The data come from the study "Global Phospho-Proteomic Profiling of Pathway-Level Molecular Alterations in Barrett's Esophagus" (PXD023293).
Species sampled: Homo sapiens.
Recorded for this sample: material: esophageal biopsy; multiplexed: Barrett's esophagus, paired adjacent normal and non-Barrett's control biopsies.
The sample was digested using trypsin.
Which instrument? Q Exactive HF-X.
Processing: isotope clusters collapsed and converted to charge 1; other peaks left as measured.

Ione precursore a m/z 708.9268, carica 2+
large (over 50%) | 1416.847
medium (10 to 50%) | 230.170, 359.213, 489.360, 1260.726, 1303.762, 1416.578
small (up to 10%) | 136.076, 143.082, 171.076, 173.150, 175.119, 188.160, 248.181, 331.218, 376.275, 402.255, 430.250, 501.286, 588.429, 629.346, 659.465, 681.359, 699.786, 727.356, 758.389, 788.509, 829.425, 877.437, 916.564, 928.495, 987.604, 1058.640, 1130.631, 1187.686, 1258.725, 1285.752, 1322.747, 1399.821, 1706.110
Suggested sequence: [TMT6plex]-EAAQEAVK[TMT6plex]L [0.99]
Theoretical neutral mass: 1415.8390 Da | Error: +0.1 ppm | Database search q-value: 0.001 | Precursor neutral mass: 1415.839 Da | Order not fixed by the main ion series: none
Fragment matches:
precursor	1416.85
tag ion	230.17
b(1)	359.21
y(2)	489.36
b(5)	758.39
b(6)	829.43
b(7)	928.50
b(8)	1285.75
b(2)	430.25
b(3)	501.29
y(4)	659.47
a(1)	331.22
y(8)	1058.64
y(3)	588.43
b(4)	629.35
y(7)	987.60
y(5)	788.51
y(6)	916.56
a(2)	402.26